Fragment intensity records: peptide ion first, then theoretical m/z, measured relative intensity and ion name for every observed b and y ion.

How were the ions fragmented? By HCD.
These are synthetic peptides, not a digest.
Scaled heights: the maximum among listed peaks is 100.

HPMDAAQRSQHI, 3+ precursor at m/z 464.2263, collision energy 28
132.102(9) (y1),235.119(18) (b2),269.161(18) (y2),455.746(21) (y8 2+),481.186(6) (b4),513.260(13) (y9 2+),561.759(52) (b10 2+),578.780(19) (y10 2+)
627.306(100) (y11 2+),630.289(27) (b11 2+),910.485(4) (y8),1025.512(14) (y9),1156.553(7) (y10)

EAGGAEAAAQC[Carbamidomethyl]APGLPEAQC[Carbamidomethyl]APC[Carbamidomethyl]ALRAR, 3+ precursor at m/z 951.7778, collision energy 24
175.119(2) (y1),201.087(11) (b2),201.632(1) (y3 2+),246.156(1) (y2),258.108(4) (b3),258.174(1) (y4 2+),293.693(1) (y5 2+),315.130(11) (b4)
373.708(1) (y6 2+),386.167(23) (b5),402.257(1) (y3),422.235(17) (y7 2+),457.753(6) (y8 2+),515.210(18) (b6),537.768(7) (y9 2+),586.247(23) (b7)
601.798(4) (y10 2+),637.316(7) (y11 2+),657.284(25) (b8),701.838(2) (y12 2+),728.321(16) (b9),750.364(63) (y13 2+),806.906(3) (y14 2+),835.417(6) (y15 2+)
856.380(10) (b10),883.943(100) (y16 2+),919.462(42) (y17 2+),999.477(64) (y18 2+),1016.410(5) (b11),1063.506(56) (y19 2+),1087.447(7) (b12),1099.025(82) (y20 2+)
1134.543(64) (y21 2+),1170.062(44) (y22 2+),1234.583(26) (y23 2+),1270.102(4) (y24 2+),1273.625(1) (y11),1298.613(3) (y25 2+),1327.123(7) (y26 2+),1354.606(3) (b15)

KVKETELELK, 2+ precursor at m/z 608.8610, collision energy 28
147.113(29) (y1),228.171(16) (b2),260.197(41) (y2),356.266(7) (b3),479.266(8) (b8 2+),495.279(39) (y8 2+),502.324(12) (y4),544.814(27) (y9 2+)
732.414(20) (y6),828.483(11) (b7),861.456(39) (y7),957.525(51) (b8),989.551(100) (y8),1070.609(34) (b9),1088.620(39) (y9)

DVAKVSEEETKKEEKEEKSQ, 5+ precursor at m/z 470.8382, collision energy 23
147.076(32) (y1),215.103(67) (b2),406.207(4) (b11 3+),439.217(11) (y7 2+),455.240(29) (y11 3+),491.246(5) (y4),498.254(12) (y12 3+),541.269(23) (y13 3+)
567.786(10) (y9 2+),584.283(18) (y14 3+),613.294(52) (y15 3+),646.316(100) (y16 3+)

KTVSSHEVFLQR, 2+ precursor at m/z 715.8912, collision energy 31
175.119(42) (y1),230.150(8) (b2),303.178(9) (y2),329.218(10) (b3),416.250(23) (b4),416.262(23) (y3),464.754(8) (y7 2+),508.264(10) (b9 2+)
508.270(10) (y8 2+),551.786(21) (y9 2+),563.330(30) (y4),601.320(51) (y10 2+),651.844(60) (y11 2+),662.398(31) (y5),791.441(51) (y6),928.500(61) (y7)
1015.521(54) (b9),1015.532(54) (y8),1102.564(100) (y9),1201.632(33) (y10),1302.680(13) (y11)

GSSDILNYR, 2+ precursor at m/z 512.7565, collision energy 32
145.061(12) (b2),175.119(95) (y1),338.182(14) (y2),347.120(15) (b4),452.225(36) (y3),484.246(34) (y8 2+),565.309(100) (y4),678.393(42) (y5)
793.420(27) (y6),880.452(18) (y7)

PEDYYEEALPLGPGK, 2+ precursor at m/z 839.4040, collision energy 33
147.113(28) (y1),204.134(13) (y2),227.103(45) (b2),301.187(77) (y3),341.218(15) (y7 2+),342.130(58) (b3),358.208(36) (y4),505.193(18) (b4)
568.345(100) (y6),681.429(11) (y7),752.466(8) (y8),881.509(14) (y9),997.379(11) (b8),1010.552(16) (y10),1173.615(18) (y11)

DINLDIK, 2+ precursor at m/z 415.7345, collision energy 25
147.113(19) (y1),260.197(98) (y2),375.224(4) (y3),571.272(100) (b5),684.356(5) (b6)

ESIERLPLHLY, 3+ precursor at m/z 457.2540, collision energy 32
182.081(49) (y1),295.165(46) (y2),321.684(16) (y5 2+),432.224(79) (y3),456.277(22) (y7 2+),520.798(100) (y8 2+),545.308(11) (y4),577.340(49) (y9 2+)
620.856(13) (y10 2+),642.361(86) (y5),728.394(8) (b6),938.531(11) (b8)

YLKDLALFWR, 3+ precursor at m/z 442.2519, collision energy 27
175.119(10) (y1),254.637(12) (y3 2+),260.642(1) (b4 2+),277.155(3) (b2),311.179(4) (y4 2+),317.184(1) (b5 2+),352.703(2) (b6 2+),361.198(40) (y2)
405.250(1) (b3),508.267(100) (y3),520.277(6) (b4),524.801(6) (y8 2+),581.343(2) (y9 2+),621.351(46) (y4),633.361(13) (b5),692.388(5) (y5)
704.398(36) (b6),805.472(2) (y6),817.482(7) (b7),920.499(5) (y7),964.550(1) (b8)

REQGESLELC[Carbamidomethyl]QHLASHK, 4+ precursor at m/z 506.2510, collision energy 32
147.113(20) (y1),207.608(5) (b3 2+),236.119(2) (b4 2+),284.172(11) (y2),286.151(17) (b2),300.640(5) (b5 2+),327.496(2) (y8 3+),344.156(8) (b6 2+)
346.696(2) (y6 2+),365.191(5) (y9 3+),371.204(14) (y3),410.725(3) (y7 2+),414.210(30) (b3),442.241(17) (y4),445.899(3) (y11 3+),471.231(54) (b4)
490.740(43) (y8 2+),547.282(70) (y9 2+),555.325(11) (y5),600.274(60) (b5),611.803(100) (y10 2+),625.964(3) (b16 3+),668.346(30) (y11 2+),687.306(69) (b6)
692.384(16) (y6),711.862(41) (y12 2+),776.383(3) (y13 2+),800.390(17) (b7),820.442(8) (y7),929.432(6) (b8),980.473(8) (y8),1093.557(3) (y9)